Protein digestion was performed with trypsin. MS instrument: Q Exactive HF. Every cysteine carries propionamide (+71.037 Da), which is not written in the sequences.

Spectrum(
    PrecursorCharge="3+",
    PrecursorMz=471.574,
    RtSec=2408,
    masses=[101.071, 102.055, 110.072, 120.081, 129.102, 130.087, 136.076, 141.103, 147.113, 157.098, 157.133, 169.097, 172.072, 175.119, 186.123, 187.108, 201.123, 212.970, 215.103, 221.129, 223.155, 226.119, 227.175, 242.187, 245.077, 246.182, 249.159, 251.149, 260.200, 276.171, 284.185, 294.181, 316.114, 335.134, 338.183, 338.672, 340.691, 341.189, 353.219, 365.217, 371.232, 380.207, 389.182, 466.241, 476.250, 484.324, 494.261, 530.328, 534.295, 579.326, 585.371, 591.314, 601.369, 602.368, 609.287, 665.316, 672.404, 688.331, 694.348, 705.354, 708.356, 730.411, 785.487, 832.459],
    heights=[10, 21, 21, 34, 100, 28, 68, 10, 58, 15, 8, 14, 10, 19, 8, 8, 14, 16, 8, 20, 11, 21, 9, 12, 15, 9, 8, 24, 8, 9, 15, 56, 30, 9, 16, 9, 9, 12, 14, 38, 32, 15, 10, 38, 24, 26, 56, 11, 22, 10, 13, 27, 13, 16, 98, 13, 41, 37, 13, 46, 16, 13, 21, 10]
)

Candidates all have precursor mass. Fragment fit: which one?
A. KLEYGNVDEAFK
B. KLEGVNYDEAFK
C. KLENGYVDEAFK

A

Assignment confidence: confident
Peak annotations:
m/z 102.055: imm E
m/z 120.081: imm F
m/z 129.102: y1-H2O
m/z 130.087: y1-NH3
m/z 136.076: imm Y
m/z 147.113: y1
m/z 172.072: int(GN)
m/z 187.108: int(VD-CO)
m/z 215.103: int(VD)
m/z 242.187: b2
m/z 245.077: int(DE)
m/z 276.171: y2-H2O
m/z 294.181: y2
m/z 316.114: int(DEA)
m/z 335.134: int(YGN)
m/z 353.219: b3-H2O
m/z 365.217: y3
m/z 371.232: b3
m/z 476.250: y4-H2O
m/z 494.261: y4
m/z 534.295: b4
m/z 591.314: b5
m/z 609.287: y5
m/z 688.331: b6-NH3
m/z 705.354: b6
m/z 708.356: y6
Probable second peptide in the scan: GVISTPVIR, charge 2, m/z 471.29; its peaks: b2 157.098, y1 175.119, y4 484.324, y5 585.371, y6 672.404, y7 785.487